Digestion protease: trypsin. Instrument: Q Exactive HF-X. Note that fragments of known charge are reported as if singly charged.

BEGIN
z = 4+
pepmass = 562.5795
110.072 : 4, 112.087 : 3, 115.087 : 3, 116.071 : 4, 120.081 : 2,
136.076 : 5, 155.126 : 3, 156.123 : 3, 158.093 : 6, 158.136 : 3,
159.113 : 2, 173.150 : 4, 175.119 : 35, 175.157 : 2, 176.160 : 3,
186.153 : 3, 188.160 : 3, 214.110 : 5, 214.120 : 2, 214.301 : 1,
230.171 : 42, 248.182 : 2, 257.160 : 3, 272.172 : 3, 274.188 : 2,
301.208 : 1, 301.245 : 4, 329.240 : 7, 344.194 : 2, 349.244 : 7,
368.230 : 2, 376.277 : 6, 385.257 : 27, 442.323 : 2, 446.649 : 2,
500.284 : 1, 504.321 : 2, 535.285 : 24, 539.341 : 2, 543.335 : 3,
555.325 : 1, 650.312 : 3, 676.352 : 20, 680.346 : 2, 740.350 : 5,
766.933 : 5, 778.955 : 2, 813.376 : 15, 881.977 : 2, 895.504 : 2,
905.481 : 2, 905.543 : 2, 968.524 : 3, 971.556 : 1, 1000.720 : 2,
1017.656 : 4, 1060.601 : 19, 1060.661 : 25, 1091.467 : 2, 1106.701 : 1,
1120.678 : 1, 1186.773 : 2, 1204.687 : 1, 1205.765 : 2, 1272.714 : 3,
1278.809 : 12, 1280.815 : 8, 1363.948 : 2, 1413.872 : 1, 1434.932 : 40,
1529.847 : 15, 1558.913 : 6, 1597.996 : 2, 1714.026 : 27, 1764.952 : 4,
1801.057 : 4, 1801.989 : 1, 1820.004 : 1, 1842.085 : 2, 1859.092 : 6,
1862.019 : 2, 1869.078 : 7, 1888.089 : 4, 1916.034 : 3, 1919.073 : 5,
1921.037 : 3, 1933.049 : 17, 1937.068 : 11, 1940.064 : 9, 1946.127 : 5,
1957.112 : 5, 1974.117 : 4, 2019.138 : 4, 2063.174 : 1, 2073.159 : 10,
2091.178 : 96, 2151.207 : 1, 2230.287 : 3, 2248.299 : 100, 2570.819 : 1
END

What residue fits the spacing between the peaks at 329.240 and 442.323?
The two peaks differ by 113.083; this matches leucine or isoleucine (L/I), residue mass 113.084.

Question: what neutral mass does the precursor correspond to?
The expression (m/z − 1.00728) × 4 evaluates to 2246.289 Da.

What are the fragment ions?
175.119 y1
274.188 y2
535.285 y5
650.312 y6
813.376 y7
1091.467 y9
1919.073 y12
329.240 b1
442.323 b2
1434.932 b6
1597.996 b7
1974.117 b11
158.093 y1-NH3
257.160 y2-NH3
344.194 y3-NH3
1869.078 b10-H2O
301.245 a1
1946.127 a11
112.087 Imm-R-NH3
136.076 Imm-Y
230.171 cleaved tag

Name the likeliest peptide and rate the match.
- [+229.1629]-VLK[+229.1629]K[+229.1629]YDYDSSSVR (99%)

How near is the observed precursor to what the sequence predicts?
The computed m/z is 562.5793; the error is therefore +0.4 ppm.

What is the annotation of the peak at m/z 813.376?
m/z 813.376 is identified as y7, representing the last 7 residues (YDSSSVR), charge 1+.

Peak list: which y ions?
y1, y2, y5, y6, y7, y9 and y12.

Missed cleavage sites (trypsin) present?
Number missed: 2, directly after K3 and K4.